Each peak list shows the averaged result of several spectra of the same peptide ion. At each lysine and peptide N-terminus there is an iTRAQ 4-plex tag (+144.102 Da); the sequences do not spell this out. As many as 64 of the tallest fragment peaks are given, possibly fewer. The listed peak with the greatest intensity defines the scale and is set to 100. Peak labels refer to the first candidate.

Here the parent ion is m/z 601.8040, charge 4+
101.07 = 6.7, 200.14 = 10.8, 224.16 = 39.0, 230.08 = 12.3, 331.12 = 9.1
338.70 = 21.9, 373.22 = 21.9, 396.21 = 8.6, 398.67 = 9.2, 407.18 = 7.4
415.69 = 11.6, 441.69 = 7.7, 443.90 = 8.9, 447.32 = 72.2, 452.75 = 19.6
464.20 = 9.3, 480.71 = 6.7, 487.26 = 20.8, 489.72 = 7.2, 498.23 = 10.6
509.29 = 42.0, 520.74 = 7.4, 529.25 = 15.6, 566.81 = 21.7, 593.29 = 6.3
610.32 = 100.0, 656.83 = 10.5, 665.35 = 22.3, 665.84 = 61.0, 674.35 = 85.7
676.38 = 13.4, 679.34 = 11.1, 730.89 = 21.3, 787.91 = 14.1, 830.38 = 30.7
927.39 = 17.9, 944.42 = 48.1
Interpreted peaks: 101.07 Q immonium; 224.16 y2++; 230.08 int(DN); 331.12 int(QSD); 338.70 y4++; 373.22 b2; 396.21 y5++; 447.32 y2; 452.75 y6++; 487.26 b3; 509.29 y7++; 566.81 y8++; 610.32 y9++; 665.35 y10-H2O++; 665.84 y10-NH3++; 674.35 y10++; 676.38 y4; 730.89 y11++; 787.91 y12++; 830.38 b6; 927.39 b7-NH3; 944.42 b7
Potential peptides:
#1 LDNNNDNIQSDLLDNDKR: 0.99
Monoisotopic mass: 2403.1870 Da
Share of listed intensity explained: 83%
Bonds covered: 12 of 17
Residues the ladder does not order: L1-D2, N4-D6, N15-D16, K17-R18

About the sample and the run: Organism: Plasmodium falciparum. Fragmentation technique: HCD.